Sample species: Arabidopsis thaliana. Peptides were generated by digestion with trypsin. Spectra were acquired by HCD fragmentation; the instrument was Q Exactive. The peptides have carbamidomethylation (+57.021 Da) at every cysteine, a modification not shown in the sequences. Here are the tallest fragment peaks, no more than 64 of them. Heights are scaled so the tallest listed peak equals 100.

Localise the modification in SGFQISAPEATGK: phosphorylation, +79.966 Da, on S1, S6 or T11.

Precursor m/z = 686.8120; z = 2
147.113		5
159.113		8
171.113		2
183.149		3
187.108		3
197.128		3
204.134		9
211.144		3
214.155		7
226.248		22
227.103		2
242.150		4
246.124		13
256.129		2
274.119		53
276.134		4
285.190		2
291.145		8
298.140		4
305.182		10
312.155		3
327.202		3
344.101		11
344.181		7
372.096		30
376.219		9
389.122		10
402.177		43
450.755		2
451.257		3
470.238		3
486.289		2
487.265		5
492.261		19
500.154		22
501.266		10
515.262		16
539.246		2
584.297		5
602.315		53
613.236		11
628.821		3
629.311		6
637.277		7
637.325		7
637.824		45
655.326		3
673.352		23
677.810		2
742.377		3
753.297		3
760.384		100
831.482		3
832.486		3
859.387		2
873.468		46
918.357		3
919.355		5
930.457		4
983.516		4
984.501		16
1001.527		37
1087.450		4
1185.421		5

y8 at 760.384, y9 at 873.468 and y10 at 1001.527 can be explained by S1 but not by S6. S1 accounts for y6 at 602.315, y8 at 760.384 and y9 at 873.468, which T11 cannot do. Modification site S1, peptide S(+79.97)GFQISAPEATGK.

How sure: near certain, 99%
Marked peaks:
m/z 147.11: y1
m/z 187.11: y2-NH3
m/z 204.13: y2
m/z 214.16: internal QI-CO
m/z 227.10: internal PE
m/z 242.15: internal QI
m/z 256.13: internal SAP
m/z 274.12: b3-H3PO4
m/z 276.13: internal FQ
m/z 298.14: internal APE
m/z 305.18: y3
m/z 344.10: a3
m/z 372.10: b3
m/z 376.22: y4
m/z 402.18: b4-H3PO4
m/z 492.26: y10-H2O++
m/z 500.15: b4
m/z 501.27: y10++
m/z 515.26: b5-H3PO4
m/z 602.32: y6
m/z 613.24: b5
m/z 637.82: parent-H3PO4++
m/z 673.35: y7
m/z 677.81: parent-H2O++
m/z 742.38: y8-H2O
m/z 753.30: b7-H2O
m/z 760.38: y8
m/z 873.47: y9
m/z 983.52: y10-H2O
m/z 984.50: y10-NH3
m/z 1001.53: y10